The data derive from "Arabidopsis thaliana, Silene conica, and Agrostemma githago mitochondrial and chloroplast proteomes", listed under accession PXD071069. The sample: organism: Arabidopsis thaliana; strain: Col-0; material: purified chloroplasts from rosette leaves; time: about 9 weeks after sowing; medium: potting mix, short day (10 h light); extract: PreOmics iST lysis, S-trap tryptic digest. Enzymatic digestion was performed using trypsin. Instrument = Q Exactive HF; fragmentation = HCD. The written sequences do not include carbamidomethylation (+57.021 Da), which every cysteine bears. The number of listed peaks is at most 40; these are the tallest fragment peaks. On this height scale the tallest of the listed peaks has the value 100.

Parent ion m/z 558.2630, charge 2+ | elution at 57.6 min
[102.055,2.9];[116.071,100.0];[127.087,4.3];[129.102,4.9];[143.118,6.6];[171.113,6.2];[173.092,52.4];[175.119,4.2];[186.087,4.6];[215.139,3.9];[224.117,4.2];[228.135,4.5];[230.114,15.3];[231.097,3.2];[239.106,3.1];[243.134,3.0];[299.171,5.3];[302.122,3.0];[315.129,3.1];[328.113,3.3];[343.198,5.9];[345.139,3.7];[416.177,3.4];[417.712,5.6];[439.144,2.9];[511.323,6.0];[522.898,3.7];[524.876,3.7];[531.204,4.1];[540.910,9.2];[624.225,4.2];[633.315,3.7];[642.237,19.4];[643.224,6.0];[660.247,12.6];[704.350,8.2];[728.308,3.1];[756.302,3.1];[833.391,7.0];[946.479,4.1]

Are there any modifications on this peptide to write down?
None to report.

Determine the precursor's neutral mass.
1114.511 Da, calculated as (m/z − 1.00728) × 2.

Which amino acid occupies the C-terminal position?
Proline, i.e. P.

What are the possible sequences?
  EDTENAILGGP	0.99

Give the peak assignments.
a1	102.06
y1	116.07
internal LG-28	143.12
internal LG	171.11
y2	173.09
internal NA	186.09
internal LGG	228.14
y3	230.11
internal TE	231.10
internal NAI	299.17
internal ENA	315.13
b3-18	328.11
y4	343.20
internal TEN	345.14
internal TENA	416.18
b6-18	642.24
b6-17	643.22
b6	660.25
b7-17	756.30

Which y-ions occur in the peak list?
y1, y2, y3 and y4.

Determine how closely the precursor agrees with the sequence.
Using the theoretical m/z of 558.2644, one obtains an error of -2.5 ppm.

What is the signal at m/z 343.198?
The signal at m/z 343.198 corresponds to y4, namely the last 4 residues (LGGP), charge 1+.